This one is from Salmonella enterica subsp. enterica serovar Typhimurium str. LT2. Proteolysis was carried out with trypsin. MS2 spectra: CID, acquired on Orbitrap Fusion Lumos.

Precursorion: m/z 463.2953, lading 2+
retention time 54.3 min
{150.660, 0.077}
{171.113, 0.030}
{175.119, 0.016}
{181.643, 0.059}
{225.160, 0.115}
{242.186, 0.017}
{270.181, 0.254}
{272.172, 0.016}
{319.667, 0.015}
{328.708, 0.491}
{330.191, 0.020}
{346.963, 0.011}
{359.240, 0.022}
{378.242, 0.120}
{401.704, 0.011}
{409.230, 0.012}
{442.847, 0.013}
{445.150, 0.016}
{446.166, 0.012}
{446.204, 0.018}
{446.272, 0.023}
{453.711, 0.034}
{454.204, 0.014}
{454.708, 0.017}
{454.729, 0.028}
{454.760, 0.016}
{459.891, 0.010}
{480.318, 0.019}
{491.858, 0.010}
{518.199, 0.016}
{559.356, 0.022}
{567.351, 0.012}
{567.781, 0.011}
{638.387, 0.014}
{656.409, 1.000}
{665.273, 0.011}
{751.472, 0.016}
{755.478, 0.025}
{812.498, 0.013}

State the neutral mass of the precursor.
Multiplying (m/z − 1.00728) by 2 gives a neutral mass of 924.576 Da.

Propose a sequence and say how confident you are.
LGVPLSALR [near certain]

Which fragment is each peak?
175.12 = y1; 359.24 = y3; 446.27 = y4; 559.36 = y5; 656.41 = y6; 328.71 = y6++; 755.48 = y7; 378.24 = y7++; 812.50 = y8; 171.11 = b2; 270.18 = b3; 480.32 = b5; 567.35 = b6; 638.39 = b7; 751.47 = b8; 242.19 = a3